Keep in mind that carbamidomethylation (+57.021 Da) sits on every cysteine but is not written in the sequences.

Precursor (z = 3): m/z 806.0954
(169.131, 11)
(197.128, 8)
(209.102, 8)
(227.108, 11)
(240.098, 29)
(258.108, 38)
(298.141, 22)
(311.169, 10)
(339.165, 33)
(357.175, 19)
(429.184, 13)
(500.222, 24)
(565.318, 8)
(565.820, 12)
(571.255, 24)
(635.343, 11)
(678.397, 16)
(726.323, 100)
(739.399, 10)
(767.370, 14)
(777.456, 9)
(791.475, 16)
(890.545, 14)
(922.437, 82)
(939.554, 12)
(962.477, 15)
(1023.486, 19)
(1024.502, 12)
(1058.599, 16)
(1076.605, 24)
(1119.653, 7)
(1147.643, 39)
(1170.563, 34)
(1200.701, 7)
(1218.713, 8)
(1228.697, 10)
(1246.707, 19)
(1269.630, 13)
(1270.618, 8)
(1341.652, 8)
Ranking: {"EQVIKDLLHAVFTPVPEAMAAH": "99%"}
Modified residues: none
Error: +1.0 ppm
Matched intensity: 79%
Protein match: V-type proton ATPase subunit G (SMACR_08677, A0A8S8ZHG3)
Location: 150-171
Protein's organism: Sordaria macrospora
Residues whose order the peaks leave open: E1-Q2, I4-L8, P14-V15, P16-E17, M19-H22
Fragment matches:
mz,ion
197.128,int PV
209.102,y2-H2O
240.098,b2-H2O
258.108,b2
298.141,int PEA
339.165,b3-H2O
357.175,b3
429.184,y4
500.222,y5
565.318,b10-H2O++
565.820,b10-NH3++
571.255,int PEAMAA
726.323,y7
739.399,b13-NH3++
922.437,y9
939.554,b8
1023.486,y10
1058.599,b9-H2O
1076.605,b9
1119.653,a10
1147.643,b10
1170.563,y11
1218.713,a11
1228.697,b11-H2O
1246.707,b11
1269.630,y12

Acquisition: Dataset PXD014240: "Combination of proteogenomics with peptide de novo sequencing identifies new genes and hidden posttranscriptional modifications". The sample was taken from Sordaria macrospora. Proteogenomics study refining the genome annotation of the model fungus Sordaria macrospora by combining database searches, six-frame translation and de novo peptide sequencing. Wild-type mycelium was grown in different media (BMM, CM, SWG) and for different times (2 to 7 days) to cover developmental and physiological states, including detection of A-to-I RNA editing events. The sample: strain: R19027 (wild type); genotype: wild type; genome: PRJNA391581; material: mycelium; time: 7 days; medium: BMM liquid medium; method: trypsin digestion, pH 8. Protein digestion was performed with trypsin.